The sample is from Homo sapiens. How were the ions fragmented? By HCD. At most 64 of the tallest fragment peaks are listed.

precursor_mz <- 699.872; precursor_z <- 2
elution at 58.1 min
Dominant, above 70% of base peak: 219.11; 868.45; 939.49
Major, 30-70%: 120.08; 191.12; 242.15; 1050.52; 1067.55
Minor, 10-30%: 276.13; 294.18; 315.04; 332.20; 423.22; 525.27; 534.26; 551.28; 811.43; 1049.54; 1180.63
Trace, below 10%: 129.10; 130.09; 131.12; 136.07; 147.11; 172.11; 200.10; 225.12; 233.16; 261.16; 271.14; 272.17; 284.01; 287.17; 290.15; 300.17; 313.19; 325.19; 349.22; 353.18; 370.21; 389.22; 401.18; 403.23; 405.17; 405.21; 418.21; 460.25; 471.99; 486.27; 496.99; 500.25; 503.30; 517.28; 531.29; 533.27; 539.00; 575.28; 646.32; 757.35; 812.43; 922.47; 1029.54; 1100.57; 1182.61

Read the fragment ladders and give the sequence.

The precursor at m/z 699.872 with charge 2+ has a neutral mass of 1397.729 Da.

y ladder (C-terminus first), start = water + proton (19.018):
y1 147.11: +128.09 = K
y2 294.18: +147.07 = F
y3 423.22: +129.04 = E
y4 551.28: +128.06 = Q
y6 811.43: +260.15 = perhaps F + L/I (order unknown)
y7 868.45: +57.02 = G
y8 939.49: +71.04 = A
y9 1067.55: +128.06 = Q
y10 1180.63: +113.08 = L/I
Last y ion to MH+: 218.11 = perhaps A + F (order unknown)

b series, N-terminal residue first, counted from a proton (1.007):
b2 219.11: +218.10 = perhaps A + F (order unknown)
b3 332.20: +113.09 = L/I
b4 460.25: +128.05 = Q
b5 531.29: +71.04 = A

Reading, N- to C-terminus: [gap 218.10]LQAG[gap 260.15]QEFK (unresolved stretches are given as masses). Each L may be isoleucine.

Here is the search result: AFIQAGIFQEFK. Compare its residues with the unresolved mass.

Gap 218.10 -> AF (218.106)
Gap 260.15 -> IF (260.152)
The whole peptide comes to 1397.734 Da, against 1397.729 measured.

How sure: 99%
Annotation: 147.11: y1; 294.18: y2; 423.22: y3; 551.28: y4; 811.43: y6; 868.45: y7; 939.49: y8; 1067.55: y9; 1180.63: y10; 219.11: b2; 332.20: b3; 460.25: b4; 531.29: b5; 129.10: y1-H2O; 130.09: y1-NH3; 405.21: y3-H2O; 533.27: y4-H2O; 534.26: y4-NH3; 922.47: y8-NH3; 1049.54: y9-H2O; 1050.52: y9-NH3; 525.27: y9-H2O++; 191.12: a2; 503.30: a5; 172.11: QA-CO internal; 200.10: QA internal; 233.16: FI-CO internal; 242.15: IQ internal; 261.16: FI internal; 276.13: FQ internal; 313.19: IQA internal; 370.21: IQAG internal; 389.22: FIQ internal; 405.17: FQE internal; 120.08: imm(F)